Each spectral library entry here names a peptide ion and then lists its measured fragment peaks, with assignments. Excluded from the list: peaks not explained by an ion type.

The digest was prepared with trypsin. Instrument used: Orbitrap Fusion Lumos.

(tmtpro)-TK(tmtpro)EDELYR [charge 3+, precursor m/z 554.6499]
175.119 43 y1+
305.215 6 cleaved tag
321.155 17 y2-NH3+
338.182 10 y2+
406.262 5 b1+
419.786 4 b2++
451.265 37 y3+
484.306 8 b3++
541.820 57 b4++
562.297 7 y4-H2O+
580.307 100 y4+
606.341 72 b5++
628.843 5 y7++
662.884 43 b6++
695.336 19 y5+
824.377 9 y6+
Confidence in the match: 99%

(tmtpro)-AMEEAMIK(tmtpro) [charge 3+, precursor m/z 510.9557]
217.136 6 MI-CO internal
241.081 3 EE-H2O internal
245.131 1 MI internal
259.092 4 EE internal
282.705 2 y2++
305.214 5 cleaved tag
348.257 3 a1+
376.251 19 b1+
434.296 1 y1-NH3+
451.320 100 y1+
479.298 2 a2+
507.291 29 b2+
564.403 50 y2+
608.339 4 a3+
636.334 43 b3+
695.444 12 y3+
737.382 9 a4+
765.376 67 b4+
766.478 2 y4+
808.419 7 a5+
818.406 3 b5-H2O+
836.413 62 b5+
939.461 2 a6+
949.448 1 b6-H2O+
967.453 9 b6+
Confidence in the match: 99%

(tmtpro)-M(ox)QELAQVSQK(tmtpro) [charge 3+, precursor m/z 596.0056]
305.215 26 cleaved tag
386.204 14 AQVS internal
451.320 95 y1+
452.250 37 b1+
562.356 10 y2-NH3+
579.378 21 y2+
580.309 21 b2+
645.355 9 b3-CH4SO+
666.410 80 y3+
709.352 100 b3+
758.439 14 b4-CH4SO+
765.479 21 y4+
822.435 31 b4+
893.465 36 b5+
957.533 9 b6-CH4SO+
1021.530 25 b6+
Confidence in the match: 99%

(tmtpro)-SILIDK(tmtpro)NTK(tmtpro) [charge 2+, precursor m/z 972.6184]
305.216 34 cleaved tag
392.245 37 b1+
505.330 45 b2+
549.858 41 y4++
552.371 36 y2+
618.415 51 b3+
696.933 32 b7++
731.500 40 b4+
846.524 100 b5+
963.617 36 parent-H2O++
964.115 51 parent-NH3++
1098.714 94 y4+
1213.738 54 y5+
1326.823 49 y6+
1392.879 31 b7+
1439.911 33 y7+
Confidence in the match: 99%

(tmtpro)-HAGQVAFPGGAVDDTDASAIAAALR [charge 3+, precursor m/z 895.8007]
283.140 19 PGGA internal
349.698 100 b4++
399.233 60 b5++
434.751 89 b6++
442.273 26 b1+
497.234 17 PGGAVD internal
501.316 10 y5+
508.286 17 b7++
513.309 12 b2+
570.333 18 b3+
698.391 18 b4+
769.464 9 a5+
772.467 12 y8+
797.462 14 b5+
843.501 23 y9+
868.496 40 b6+
958.531 11 y10+
987.575 15 a7+
1015.560 38 b7+
1059.576 14 y11+
1174.603 14 y12+
1289.632 34 y13+
1388.698 16 y14+
1573.772 9 y17+
1670.835 26 y18+
Confidence in the match: 99%

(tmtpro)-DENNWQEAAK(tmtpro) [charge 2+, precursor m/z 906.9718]
305.214 31 cleaved tag
420.242 76 b1+
451.320 100 y1+
522.358 70 y2+
549.284 38 b2+
593.396 73 y3+
663.324 37 b3+
722.430 37 y4+
777.371 81 b4+
850.494 19 y5+
898.468 34 parent-NH3++
963.448 52 b5+
1091.511 29 b6+
1220.554 42 b7+
1291.582 21 b8+
Confidence in the match: 99%